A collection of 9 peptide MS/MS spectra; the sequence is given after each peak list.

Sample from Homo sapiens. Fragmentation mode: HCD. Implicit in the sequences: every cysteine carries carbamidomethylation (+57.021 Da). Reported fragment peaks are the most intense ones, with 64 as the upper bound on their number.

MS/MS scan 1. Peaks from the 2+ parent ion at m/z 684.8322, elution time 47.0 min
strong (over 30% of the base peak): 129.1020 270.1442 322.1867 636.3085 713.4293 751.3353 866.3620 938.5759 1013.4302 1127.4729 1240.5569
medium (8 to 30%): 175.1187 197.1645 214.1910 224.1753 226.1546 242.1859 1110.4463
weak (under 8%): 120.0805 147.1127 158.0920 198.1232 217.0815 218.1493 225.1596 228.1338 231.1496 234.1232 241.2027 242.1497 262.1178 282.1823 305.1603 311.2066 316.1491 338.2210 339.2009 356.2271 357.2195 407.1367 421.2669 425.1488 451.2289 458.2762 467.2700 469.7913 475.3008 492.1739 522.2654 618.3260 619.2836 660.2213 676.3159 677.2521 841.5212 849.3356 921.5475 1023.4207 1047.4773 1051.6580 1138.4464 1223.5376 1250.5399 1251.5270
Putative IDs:
#1 KINFDDNAEFR (prob. 99%)
Fragment matches: 1127.4729: y9, 1240.5569: y10, 1013.4302: y8, 866.3620: y7, 636.3085: y5, 322.1867: y2, 751.3353: y6, 175.1187: y1, 1110.4463: y9-NH3, 214.1910: a2, 224.1753: b2-H2O, 242.1859: b2, 339.2009: b3-NH3, 522.2654: y4, 305.1603: y2-NH3, 234.1232: internal NF-CO, 451.2289: y3, 158.0920: y1-NH3, 262.1178: internal NF, 120.0805: imm(F), 676.3159: parent-NH3 2+, 338.2210: b3-H2O, 228.1338: internal IN, 619.2836: y5-NH3, 225.1596: b2-NH3, 356.2271: b3, 1047.4773: b9, 849.3356: y7-NH3, 1223.5376: y10-NH3, 618.3260: b5, 492.1739: internal NFDD

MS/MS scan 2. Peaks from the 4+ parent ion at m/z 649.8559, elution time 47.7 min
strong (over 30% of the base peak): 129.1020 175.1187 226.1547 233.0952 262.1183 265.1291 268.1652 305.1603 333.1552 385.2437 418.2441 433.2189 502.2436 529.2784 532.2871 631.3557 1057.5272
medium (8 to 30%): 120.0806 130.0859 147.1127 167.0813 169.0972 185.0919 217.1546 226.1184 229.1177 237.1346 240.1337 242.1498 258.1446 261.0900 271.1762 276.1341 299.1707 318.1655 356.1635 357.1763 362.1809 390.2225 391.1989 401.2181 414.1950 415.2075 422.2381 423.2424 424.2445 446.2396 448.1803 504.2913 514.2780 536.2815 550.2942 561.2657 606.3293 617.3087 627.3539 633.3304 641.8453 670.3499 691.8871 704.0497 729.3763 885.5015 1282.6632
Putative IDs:
#1 EMILTEKEQIVPKPEEEVAQKK (prob. 90%)
Fragment matches: 129.1020: y1-H2O, 529.2784: y9 2+, 233.0952: a2, 261.0900: b2, 147.1127: y1, 627.3539: y16 3+, 356.1635: b3-H2O, 130.0859: y1-NH3, 704.0497: y18 3+

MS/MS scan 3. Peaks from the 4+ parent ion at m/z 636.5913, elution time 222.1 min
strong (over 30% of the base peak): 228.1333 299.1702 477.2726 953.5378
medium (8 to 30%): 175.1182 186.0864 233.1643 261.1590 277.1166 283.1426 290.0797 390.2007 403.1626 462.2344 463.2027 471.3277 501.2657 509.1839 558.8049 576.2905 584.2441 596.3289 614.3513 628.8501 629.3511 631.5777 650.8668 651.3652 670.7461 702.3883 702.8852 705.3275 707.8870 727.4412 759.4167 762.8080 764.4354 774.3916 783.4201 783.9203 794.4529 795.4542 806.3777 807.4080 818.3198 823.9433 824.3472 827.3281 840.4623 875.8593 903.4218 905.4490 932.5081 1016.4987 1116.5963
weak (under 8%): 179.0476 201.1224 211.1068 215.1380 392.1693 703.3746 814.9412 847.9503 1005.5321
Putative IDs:
#1 KDGTVLCELINALYPEGQAPVKK (prob. 99%)
Fragment matches: 953.5378: y9, 299.1702: internal INA, 477.2726: y9 2+, 228.1333: internal IN, 903.4218: b8, 764.4354: y14 2+, 1116.5963: y10, 614.3513: b6, 707.8870: y13 2+, 501.2657: b5, 558.8049: y10 2+, 1016.4987: b9, 727.4412: y7, 471.3277: y4, 651.3652: y12 2+ 13C, 283.1426: b3-H2O, 403.1626: internal LCE, 462.2344: internal NALY, 186.0864: internal NA, 290.0797: internal CE, 650.8668: y12 2+, 201.1224: internal TV

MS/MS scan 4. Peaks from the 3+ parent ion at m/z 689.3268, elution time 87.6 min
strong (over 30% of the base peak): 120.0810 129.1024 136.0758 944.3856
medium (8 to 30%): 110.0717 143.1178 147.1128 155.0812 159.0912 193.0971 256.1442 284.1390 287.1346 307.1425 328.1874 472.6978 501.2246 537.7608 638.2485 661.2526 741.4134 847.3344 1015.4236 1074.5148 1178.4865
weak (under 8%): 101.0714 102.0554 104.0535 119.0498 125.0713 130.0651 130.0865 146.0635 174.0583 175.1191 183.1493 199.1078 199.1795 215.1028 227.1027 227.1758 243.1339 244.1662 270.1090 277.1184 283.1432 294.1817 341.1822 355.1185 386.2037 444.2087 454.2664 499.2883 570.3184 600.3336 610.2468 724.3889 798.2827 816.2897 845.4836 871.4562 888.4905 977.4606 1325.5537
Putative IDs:
#1 [Carbamyl]-KDVLIEFYAPWCGHCK (prob. 99%)
Fragment matches: 136.0758: imm(Y), 944.3856: y7, 120.0810: imm(F), 129.1024: y1-H2O, 661.2526: y5, 472.6978: y7 2+, 847.3344: y6, 1015.4236: y8, 307.1425: y2, 501.2246: y4, 741.4134: b6, 147.1128: y1, 638.2485: internal PWCGH, 110.0717: imm(H), 256.1442: internal PW-CO, 284.1390: internal PW, 159.0912: imm(W), 328.1874: internal DVL, 1178.4865: y9, 287.1346: b2, 888.4905: b7, 102.0554: imm(E), 871.4562: b7-NH3, 355.1185: internal CGH, 243.1339: internal IE, 199.1795: internal LI-CO, 227.1758: internal LI, 130.0865: y1-NH3, 270.1090: b2-NH3, 215.1028: internal DV, 724.3889: b6-NH3, 386.2037: b3, 277.1184: internal EF, 798.2827: internal PWCGHC, 499.2883: b4, 1325.5537: y10

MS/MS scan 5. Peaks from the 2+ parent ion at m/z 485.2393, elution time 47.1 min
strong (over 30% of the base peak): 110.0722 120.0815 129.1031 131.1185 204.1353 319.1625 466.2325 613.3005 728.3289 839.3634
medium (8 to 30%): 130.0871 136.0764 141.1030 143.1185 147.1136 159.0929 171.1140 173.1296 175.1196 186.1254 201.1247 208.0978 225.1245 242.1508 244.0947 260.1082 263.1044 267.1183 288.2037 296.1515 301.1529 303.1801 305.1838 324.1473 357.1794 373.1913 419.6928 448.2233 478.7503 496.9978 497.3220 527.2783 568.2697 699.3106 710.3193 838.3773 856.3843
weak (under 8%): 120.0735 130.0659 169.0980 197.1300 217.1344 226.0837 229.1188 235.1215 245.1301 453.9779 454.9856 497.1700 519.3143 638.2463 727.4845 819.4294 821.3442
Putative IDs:
#1 LQDFFN[Deamidated]GK (prob. 99%)
Fragment matches: 728.3289: y6, 204.1353: y2, 319.1625: y3, 120.0815: imm(F), 839.3634: y7-NH3, 466.2325: y4, 129.1031: y1-H2O, 613.3005: y5, 242.1508: b2, 147.1136: y1, 225.1245: b2-NH3, 263.1044: internal DF, 710.3193: y6-H2O, 419.6928: y7-H2O 2+, 856.3843: y7, 244.0947: internal QD, 186.1254: y2-H2O, 301.1529: y3-H2O, 130.0871: y1-NH3, 357.1794: b3, 838.3773: y7-H2O, 448.2233: y4-H2O

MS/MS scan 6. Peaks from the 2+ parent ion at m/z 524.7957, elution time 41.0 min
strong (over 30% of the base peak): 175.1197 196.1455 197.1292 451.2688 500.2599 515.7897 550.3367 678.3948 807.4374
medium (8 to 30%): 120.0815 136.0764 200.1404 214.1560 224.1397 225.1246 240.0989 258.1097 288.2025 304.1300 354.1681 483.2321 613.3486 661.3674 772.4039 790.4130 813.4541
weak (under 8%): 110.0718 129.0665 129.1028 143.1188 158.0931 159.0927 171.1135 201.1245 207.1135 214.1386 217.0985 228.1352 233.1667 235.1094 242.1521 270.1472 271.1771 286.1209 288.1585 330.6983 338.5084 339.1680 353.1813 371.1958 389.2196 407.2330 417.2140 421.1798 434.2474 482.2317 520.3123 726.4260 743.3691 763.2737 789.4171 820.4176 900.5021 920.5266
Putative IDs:
#1 QLEQVYIR (prob. 99%)
Fragment matches: 515.7897: parent-H2O 2+, 807.4374: y6, 451.2688: y3, 678.3948: y5, 175.1197: y1, 550.3367: y4, 214.1560: a2, 288.2025: y2, 224.1397: b2-H2O, 136.0764: imm(Y), 240.0989: internal EQ-H2O, 225.1246: b2-NH3, 354.1681: b3-NH3, 661.3674: y5-NH3, 200.1404: internal QV-CO, 258.1097: internal EQ, 790.4130: y6-NH3, 789.4171: y6-H2O, 482.2317: b4-NH3, 371.1958: b3, 920.5266: y7, 434.2474: y3-NH3, 353.1813: b3-H2O, 271.1771: y2-NH3, 242.1521: b2, 158.0931: y1-NH3, 743.3691: b6-H2O, 228.1352: internal QV

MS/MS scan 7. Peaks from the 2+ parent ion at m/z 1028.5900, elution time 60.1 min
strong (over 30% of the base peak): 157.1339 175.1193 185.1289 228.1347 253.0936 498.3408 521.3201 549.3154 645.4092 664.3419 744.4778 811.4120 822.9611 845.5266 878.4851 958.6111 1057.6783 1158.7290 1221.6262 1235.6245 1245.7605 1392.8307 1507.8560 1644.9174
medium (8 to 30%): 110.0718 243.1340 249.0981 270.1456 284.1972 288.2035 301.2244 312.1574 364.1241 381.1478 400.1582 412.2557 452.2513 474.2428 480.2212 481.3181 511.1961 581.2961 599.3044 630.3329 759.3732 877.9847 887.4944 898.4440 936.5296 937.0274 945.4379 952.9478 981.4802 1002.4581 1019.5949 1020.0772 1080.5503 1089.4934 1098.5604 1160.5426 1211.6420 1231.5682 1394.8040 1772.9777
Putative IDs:
#1 [Carbamyl]-IVRHDFSTVLTVFPILR (prob. 99%)
Fragment matches: 1507.8560: y13, 958.6111: y8, 645.4092: y5, 1392.8307: y12, 1245.7605: y11, 498.3408: y4, 845.5266: y7, 1644.9174: y14, 822.9611: y14 2+, 1158.7290: y10, 1057.6783: y9, 253.0936: internal HD, 175.1193: y1, 744.4778: y6, 110.0718: imm(H), 1020.0772: parent-NH3 2+, 1080.5503: b9-H2O, 481.3181: y4-NH3, 288.2035: y2

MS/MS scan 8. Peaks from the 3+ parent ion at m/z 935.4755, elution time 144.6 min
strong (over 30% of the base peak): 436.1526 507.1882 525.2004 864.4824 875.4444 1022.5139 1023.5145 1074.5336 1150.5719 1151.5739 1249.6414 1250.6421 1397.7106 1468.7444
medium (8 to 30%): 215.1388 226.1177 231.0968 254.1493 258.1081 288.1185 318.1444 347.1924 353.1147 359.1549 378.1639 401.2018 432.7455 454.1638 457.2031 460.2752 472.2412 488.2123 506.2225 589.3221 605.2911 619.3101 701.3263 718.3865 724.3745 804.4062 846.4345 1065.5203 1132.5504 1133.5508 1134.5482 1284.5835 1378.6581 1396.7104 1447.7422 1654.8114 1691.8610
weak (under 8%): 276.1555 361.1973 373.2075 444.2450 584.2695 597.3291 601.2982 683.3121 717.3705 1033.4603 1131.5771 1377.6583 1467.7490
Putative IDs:
#1 TLPVDPEGKITGEAFVQFASQELAEK (prob. 90%)
Fragment matches: 1022.5139: y9, 1150.5719: y10, 875.4444: y8, 1249.6414: y11, 804.4062: y7, 359.1549: internal TGEA, 1134.5482: y10-NH3 13C, 1133.5508: y10-NH3, 258.1081: internal GEA, 215.1388: b2, 1396.7104: y12, 347.1924: y3, 288.1185: internal TGE, 460.2752: y4, 589.3221: y5, 401.2018: internal ITGE, 1131.5771: y21-NH3 2+, 717.3705: y6, 276.1555: y2, 1467.7490: y13

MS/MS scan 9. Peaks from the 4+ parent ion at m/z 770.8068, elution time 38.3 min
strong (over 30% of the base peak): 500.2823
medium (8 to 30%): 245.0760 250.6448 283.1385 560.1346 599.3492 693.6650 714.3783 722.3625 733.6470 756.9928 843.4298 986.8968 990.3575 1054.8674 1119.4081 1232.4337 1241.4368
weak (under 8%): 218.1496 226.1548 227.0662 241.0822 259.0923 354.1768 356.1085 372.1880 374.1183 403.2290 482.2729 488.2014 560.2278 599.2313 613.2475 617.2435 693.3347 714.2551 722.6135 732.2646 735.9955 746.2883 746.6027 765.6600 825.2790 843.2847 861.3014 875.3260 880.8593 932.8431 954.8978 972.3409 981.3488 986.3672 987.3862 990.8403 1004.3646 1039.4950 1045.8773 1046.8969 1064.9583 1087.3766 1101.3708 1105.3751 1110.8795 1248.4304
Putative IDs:
#1 EDKDEDEEDEEDKEEDEEEDVPGQAK (prob. 99%)
Fragment matches: 500.2823: y5, 714.3783: y7, 1241.4368: b20 2+, 990.3575: b8, 250.6448: y5 2+, 1119.4081: b18 2+, 1054.8674: b17 2+, 245.0760: b2, 283.1385: internal PGQ, 599.3492: y6, 843.4298: y8, 1232.4337: b20-H2O 2+, 403.2290: y4, 1105.3751: b9, 617.2435: b5, 714.2551: b6-H2O, 356.1085: internal EDE-H2O, 972.3409: b8-H2O, 241.0822: internal EE-H2O, 354.1768: internal PGQA, 259.0923: internal EE, 732.2646: b6, 981.3488: b16-H2O 2+, 746.6027: b18 3+, 227.0662: b2-H2O, 1110.8795: b18-NH3 2+, 374.1183: internal EDE, 861.3014: b7, 1087.3766: b9-H2O, 843.2847: b7-H2O, 932.8431: b15 2+, 218.1496: y2, 599.2313: b5-H2O, 488.2014: b4, 1045.8773: b17-H2O 2+